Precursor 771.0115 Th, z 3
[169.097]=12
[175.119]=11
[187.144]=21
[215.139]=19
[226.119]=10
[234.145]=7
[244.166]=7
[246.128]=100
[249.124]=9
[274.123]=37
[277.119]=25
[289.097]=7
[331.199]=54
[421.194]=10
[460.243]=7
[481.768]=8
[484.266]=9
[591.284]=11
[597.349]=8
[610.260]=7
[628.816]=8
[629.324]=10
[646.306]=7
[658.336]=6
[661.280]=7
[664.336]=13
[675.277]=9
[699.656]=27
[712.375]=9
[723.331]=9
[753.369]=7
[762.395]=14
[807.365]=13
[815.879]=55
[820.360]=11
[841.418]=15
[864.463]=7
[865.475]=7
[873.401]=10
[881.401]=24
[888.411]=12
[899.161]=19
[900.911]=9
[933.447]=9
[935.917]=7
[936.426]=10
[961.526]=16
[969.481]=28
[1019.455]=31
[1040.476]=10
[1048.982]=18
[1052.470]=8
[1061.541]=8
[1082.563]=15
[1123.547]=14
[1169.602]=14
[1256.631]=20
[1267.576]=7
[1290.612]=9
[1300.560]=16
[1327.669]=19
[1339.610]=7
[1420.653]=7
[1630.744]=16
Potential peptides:
  C[Propionamide]VFEMPNENDKLNDMEPSK | 0.40
Neutral mass: 2310.013 Da
Peak annotations:
234.145: y2
246.128: a2
249.124: internal-FE-CO
274.123: b2
277.119: internal-FE
331.199: y3
421.194: b3
460.243: y4
591.284: y5
807.365: y14-NH3++
815.879: y14++
820.360: y7
881.401: y15++
933.447: y8
1019.455: y17++
1061.541: y9
1290.612: y11
1630.744: y14

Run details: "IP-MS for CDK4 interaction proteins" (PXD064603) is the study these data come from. The biological material was derived from Homo sapiens. Experimental condition: strain: HEK-293T; material: cells; genotype: Flag-CDK4 overexpression; treatment: anti-Flag immunoprecipitation; time: 48 h after transfection; extract: Flag M2-agarose pull-down, SDS-PAGE. Digestion was done with trypsin. Tandem mass spectra were obtained on Orbitrap Fusion Lumos by means of HCD fragmentation.